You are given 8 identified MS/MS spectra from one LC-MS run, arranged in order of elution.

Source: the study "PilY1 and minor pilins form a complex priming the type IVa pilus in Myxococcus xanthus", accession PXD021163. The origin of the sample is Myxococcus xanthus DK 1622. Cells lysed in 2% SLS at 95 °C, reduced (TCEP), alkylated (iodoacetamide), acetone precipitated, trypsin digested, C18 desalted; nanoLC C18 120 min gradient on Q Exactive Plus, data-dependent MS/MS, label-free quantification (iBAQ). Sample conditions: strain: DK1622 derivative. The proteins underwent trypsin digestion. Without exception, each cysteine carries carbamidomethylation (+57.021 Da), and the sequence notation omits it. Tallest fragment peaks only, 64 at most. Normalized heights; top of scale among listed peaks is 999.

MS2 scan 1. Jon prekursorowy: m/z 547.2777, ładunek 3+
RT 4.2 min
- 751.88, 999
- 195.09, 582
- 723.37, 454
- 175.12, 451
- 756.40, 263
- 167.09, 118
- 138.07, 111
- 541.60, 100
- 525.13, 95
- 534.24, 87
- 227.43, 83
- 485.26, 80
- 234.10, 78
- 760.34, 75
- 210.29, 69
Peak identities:
  175.12 y1
  756.40 y8
  485.26 y10++
  723.37 y15++
  751.88 y16++
  195.09 b2
  534.24 b6
  234.10 b3-H2O
  167.09 a2
  541.60 parent-NH3+++
Top candidate: HGGGPQHGRPAAAAAER, probability 0.90
Elemental formula: C67H106N28O21; Matched intensity: 88%; Species: Myxococcus xanthus

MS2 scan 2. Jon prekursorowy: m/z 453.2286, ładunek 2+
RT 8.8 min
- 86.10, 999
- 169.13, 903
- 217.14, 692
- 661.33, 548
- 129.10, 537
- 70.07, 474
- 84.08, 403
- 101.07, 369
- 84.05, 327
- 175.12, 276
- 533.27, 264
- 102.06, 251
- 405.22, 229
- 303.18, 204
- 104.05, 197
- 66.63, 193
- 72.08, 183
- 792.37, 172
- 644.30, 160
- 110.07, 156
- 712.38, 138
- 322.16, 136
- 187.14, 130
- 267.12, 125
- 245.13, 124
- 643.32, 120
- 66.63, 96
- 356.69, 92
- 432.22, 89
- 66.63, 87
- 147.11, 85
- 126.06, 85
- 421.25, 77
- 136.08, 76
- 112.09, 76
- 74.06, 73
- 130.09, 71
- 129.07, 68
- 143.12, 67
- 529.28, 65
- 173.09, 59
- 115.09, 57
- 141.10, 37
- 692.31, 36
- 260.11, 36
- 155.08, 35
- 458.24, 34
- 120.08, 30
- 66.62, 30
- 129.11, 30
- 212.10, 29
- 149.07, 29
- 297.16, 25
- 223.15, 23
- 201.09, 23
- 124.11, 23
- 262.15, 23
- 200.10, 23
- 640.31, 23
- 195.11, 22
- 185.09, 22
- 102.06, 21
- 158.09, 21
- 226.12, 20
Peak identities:
  175.12 y1
  303.18 y2
  432.22 y3
  533.27 y4
  661.33 y5
  792.37 y6
  245.13 b2
  158.09 y1-NH3
  643.32 y5-H2O
  644.30 y5-NH3
  322.16 y5-H2O++
  217.14 a2
  74.06 imm(T)
  84.05 imm(E-H2O)
  86.10 imm(L/I)
  101.07 imm(Q)
  102.06 imm(E)
  104.05 imm(M)
  112.09 imm(R-NH3)
Top candidate: LMQTEQR, probability 0.99
Elemental formula: C36H64N12O13S; Matched intensity: 50%; Species: Myxococcus xanthus

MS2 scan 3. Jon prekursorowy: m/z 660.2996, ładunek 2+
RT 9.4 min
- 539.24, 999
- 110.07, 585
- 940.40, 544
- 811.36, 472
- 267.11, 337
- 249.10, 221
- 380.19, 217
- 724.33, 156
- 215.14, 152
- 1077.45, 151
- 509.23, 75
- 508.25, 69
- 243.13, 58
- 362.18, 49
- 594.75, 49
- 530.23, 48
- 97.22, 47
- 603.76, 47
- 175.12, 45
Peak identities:
  175.12 y1
  508.25 y4
  724.33 y6
  811.36 y7
  940.40 y8
  1077.45 y9
  539.24 y9++
  603.76 y10++
  243.13 b2
  380.19 b3
  509.23 b4
  530.23 y9-H2O++
  594.75 y10-H2O++
  362.18 b3-H2O
  215.14 a2
  249.10 EH-H2O internal
  267.11 EH internal
  110.07 imm(H)
Top candidate: LEHESSEMTTR, probability 0.99
Elemental formula: C52H86N16O22S; Matched intensity: 99%; Species: Myxococcus xanthus

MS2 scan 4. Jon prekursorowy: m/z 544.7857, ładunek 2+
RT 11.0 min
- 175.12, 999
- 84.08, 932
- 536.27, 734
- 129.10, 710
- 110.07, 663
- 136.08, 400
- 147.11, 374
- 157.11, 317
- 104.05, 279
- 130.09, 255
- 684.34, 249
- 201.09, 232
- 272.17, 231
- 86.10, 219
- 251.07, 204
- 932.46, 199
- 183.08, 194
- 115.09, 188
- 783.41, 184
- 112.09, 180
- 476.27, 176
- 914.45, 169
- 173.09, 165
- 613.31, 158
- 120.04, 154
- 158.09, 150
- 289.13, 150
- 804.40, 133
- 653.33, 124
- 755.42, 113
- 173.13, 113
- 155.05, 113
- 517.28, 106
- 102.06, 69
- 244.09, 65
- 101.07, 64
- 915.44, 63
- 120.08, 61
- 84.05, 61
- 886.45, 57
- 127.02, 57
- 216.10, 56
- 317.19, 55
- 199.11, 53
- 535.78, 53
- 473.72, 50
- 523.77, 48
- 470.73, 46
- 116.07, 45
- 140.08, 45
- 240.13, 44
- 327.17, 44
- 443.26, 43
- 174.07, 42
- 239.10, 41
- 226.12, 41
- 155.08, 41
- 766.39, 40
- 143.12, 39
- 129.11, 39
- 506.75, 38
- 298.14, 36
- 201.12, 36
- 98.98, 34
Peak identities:
  175.12 y1
  476.27 y4
  804.40 y8
  932.46 y9
  613.31 b6
  684.34 b7
  783.41 b8
  914.45 b9
  157.11 y1-H2O
  158.09 y1-NH3
  289.13 y2-NH3
  915.44 y9-NH3
  129.11 a1
  755.42 a8
  886.45 a9
  535.78 parent-H2O++
  536.27 parent-NH3++
  84.05 imm(E-H2O)
  101.07 imm(Q)
  102.06 imm(E)
  104.05 imm(M)
  112.09 imm(R-NH3)
Top candidate: RQGAAEAVMR, probability 0.99
Elemental formula: C43H77N17O14S; Matched intensity: 42%; Species: Myxococcus xanthus

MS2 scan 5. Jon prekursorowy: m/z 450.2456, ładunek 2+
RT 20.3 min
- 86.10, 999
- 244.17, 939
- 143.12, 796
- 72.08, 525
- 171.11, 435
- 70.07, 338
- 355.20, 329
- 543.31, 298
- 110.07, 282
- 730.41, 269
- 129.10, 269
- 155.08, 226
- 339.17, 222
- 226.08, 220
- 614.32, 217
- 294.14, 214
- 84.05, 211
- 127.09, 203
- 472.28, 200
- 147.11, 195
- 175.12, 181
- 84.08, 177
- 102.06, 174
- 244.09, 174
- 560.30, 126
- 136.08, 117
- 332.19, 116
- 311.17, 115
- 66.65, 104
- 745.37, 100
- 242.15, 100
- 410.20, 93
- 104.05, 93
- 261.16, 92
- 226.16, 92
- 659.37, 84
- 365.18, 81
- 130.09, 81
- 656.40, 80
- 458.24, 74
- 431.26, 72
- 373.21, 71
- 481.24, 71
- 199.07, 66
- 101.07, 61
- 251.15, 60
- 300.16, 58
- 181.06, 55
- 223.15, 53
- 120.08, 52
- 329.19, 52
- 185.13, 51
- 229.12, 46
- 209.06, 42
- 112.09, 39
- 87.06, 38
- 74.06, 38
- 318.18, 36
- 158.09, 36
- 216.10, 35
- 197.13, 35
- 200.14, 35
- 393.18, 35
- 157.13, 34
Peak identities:
  147.11 y1
  244.17 y2
  373.21 y3
  472.28 y4
  543.31 y5
  656.40 y6
  244.09 b2
  129.10 y1-H2O
  130.09 y1-NH3
  226.16 y2-H2O
  355.20 y3-H2O
  226.08 b2-H2O
  339.17 b3-H2O
  410.20 b4-H2O
  102.06 a1
  216.10 a2
  157.13 LA-CO internal
  185.13 LA internal
  229.12 VE internal
  300.16 AVE internal
  70.07 imm(P)
  72.08 imm(V)
  84.05 imm(E-H2O)
  84.08 imm(K-NH3)
  86.10 imm(L/I)
  87.06 imm(N)
Top candidate: ENLAVEPK, probability 0.99
Elemental formula: C39H66N10O14; Matched intensity: 55%; Species: Myxococcus xanthus
Likely also present: AVAVEVAGGK [z=2] - b2 171.11, b3 242.15, y3 261.16, y4 332.19, y5 431.26, y6 560.30, y7 659.37, y8 730.41

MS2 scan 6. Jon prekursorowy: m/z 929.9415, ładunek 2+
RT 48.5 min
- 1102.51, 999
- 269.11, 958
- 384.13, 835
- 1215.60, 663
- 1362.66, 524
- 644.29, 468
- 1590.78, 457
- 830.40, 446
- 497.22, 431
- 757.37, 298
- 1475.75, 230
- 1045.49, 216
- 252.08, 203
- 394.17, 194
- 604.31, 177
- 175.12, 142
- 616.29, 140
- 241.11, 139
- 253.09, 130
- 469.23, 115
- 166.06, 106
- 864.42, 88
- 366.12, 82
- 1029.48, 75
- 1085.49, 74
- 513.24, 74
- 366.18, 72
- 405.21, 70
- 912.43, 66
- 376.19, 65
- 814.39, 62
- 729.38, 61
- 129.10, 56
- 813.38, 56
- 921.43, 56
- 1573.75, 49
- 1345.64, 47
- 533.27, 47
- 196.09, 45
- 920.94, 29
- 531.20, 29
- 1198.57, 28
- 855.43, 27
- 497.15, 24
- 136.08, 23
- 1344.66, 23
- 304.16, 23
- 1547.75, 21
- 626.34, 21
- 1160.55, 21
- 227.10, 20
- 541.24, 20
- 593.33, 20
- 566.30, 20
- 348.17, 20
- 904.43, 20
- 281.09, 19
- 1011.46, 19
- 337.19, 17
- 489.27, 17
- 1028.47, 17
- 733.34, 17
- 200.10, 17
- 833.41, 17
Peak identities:
  175.12 y1
  304.16 y2
  405.21 y3
  533.27 y4
  604.31 y5
  733.34 y6
  830.40 y7
  1045.49 y9
  1102.51 y10
  1215.60 y11
  1362.66 y12
  1475.75 y13
  1590.78 y14
  864.42 y15++
  269.11 b2
  384.13 b3
  497.22 b4
  644.29 b5
  757.37 b6
  814.39 b7
  1029.48 b9
  813.38 y7-NH3
  1028.47 y9-NH3
  1085.49 y10-NH3
  1198.57 y11-NH3
  1344.66 y12-H2O
  1345.64 y12-NH3
  729.38 y13-H2O++
  1573.75 y14-NH3
  366.12 b3-H2O
  1011.46 b9-H2O
  241.11 a2
  469.23 a4
  616.29 a5
  920.94 parent-H2O++
  921.43 parent-NH3++
  200.10 AQ internal
  227.10 PE internal
  253.09 HD internal
  366.18 HDL internal
  376.19 DLF internal
  489.27 DLFL internal
  513.24 HDLF internal
Top candidate: MHDLFLGNTPEAQTER, probability 0.99
Elemental formula: C79H123N23O27S; Matched intensity: 90%; Species: Myxococcus xanthus

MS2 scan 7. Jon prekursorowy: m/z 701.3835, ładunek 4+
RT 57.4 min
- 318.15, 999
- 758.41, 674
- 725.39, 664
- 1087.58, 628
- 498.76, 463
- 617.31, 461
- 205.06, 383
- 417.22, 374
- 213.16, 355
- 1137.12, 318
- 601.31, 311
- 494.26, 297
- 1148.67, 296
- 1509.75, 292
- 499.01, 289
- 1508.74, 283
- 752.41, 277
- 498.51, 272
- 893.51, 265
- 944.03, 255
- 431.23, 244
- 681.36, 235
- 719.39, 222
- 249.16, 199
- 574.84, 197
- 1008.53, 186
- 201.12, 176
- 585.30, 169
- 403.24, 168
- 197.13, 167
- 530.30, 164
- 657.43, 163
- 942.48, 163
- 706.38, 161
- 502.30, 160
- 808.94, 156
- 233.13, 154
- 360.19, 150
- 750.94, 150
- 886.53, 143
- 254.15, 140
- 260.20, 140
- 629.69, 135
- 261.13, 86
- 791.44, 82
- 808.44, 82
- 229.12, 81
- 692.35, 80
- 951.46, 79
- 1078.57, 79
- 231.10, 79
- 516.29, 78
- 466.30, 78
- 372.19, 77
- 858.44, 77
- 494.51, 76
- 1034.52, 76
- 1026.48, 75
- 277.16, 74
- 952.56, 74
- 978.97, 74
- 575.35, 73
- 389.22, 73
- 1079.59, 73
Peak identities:
  260.20 y2
  657.43 y6
  952.56 y9
  1148.67 y11
  574.84 y11++
  750.94 y14++
  808.44 y15++
  893.51 y17++
  944.03 y18++
  629.69 y18+++
  1008.53 y19++
  706.38 y20+++
  1087.58 y21++
  725.39 y21+++
  1137.12 y22++
  758.41 y22+++
  791.44 y23+++
  318.15 b3
  431.23 b4
  530.30 b5
  1078.57 y21-H2O++
  254.15 b3-CH4SO
  466.30 b5-CH4SO
  1508.74 b15-H2O
  403.24 a4
  502.30 a5
  197.13 PV internal
  201.12 ID-CO internal
  205.06 GM(+15.99) internal
  213.16 LV internal
  229.12 ID internal
  231.10 TE internal
  233.13 M(+15.99)L-CO internal
  261.13 M(+15.99)L internal
  360.19 M(+15.99)LV internal
  417.22 GM(+15.99)LV internal
  808.94 y15++ isotope
  1509.75 b15-H2O isotope
Top candidate: IGM(+15.99)LVVGTETGIDHSKPVASHVQGLLK, probability 0.99
Elemental formula: C123H208N34O38S; Matched intensity: 67%; Species: Myxococcus xanthus

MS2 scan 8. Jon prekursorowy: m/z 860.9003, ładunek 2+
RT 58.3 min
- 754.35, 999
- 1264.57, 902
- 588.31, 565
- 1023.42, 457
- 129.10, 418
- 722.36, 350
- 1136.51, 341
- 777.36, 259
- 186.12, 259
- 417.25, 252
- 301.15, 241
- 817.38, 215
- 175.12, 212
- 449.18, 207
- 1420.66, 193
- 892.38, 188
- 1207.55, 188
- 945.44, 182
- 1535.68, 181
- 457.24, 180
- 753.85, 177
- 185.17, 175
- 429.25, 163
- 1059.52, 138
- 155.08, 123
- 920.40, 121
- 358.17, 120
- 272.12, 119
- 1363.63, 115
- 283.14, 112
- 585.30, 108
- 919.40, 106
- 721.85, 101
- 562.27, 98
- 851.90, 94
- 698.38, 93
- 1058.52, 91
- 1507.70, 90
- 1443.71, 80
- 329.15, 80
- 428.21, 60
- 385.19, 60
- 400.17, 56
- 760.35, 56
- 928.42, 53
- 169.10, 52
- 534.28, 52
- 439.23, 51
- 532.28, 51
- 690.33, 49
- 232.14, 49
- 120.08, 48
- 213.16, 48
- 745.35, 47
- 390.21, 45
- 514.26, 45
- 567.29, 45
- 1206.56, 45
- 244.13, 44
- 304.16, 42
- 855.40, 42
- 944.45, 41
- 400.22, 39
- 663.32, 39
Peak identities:
  175.12 y1
  304.16 y2
  417.25 y3
  532.28 y4
  663.32 y5
  777.36 y6
  892.38 y7
  1023.42 y8
  1136.51 y9
  1207.55 y10
  1264.57 y11
  1363.63 y12
  1420.66 y13
  1535.68 y14
  186.12 b2
  301.15 b3
  358.17 b4
  457.24 b5
  514.26 b6
  585.30 b7
  698.38 b8
  944.45 b10
  400.22 y3-NH3
  169.10 b2-NH3
  283.14 b3-H2O
  439.23 b5-H2O
  567.29 b7-H2O
  429.25 a5
  851.90 parent-H2O++
  244.13 KD internal
  272.12 DGV internal
  329.15 DGVG internal
Top candidate: GKDGVGAIMDNMDLER, probability 0.99
Elemental formula: C69H117N21O26S2; Matched intensity: 52%; Species: Myxococcus xanthus
Likely also present: VIPGFM(+15.99)IQGGDPTGTGR [z=2] - b2 213.16, y2 232.14, y4 390.21, y6 588.31, y9 817.38, y10 945.44, y11 1058.52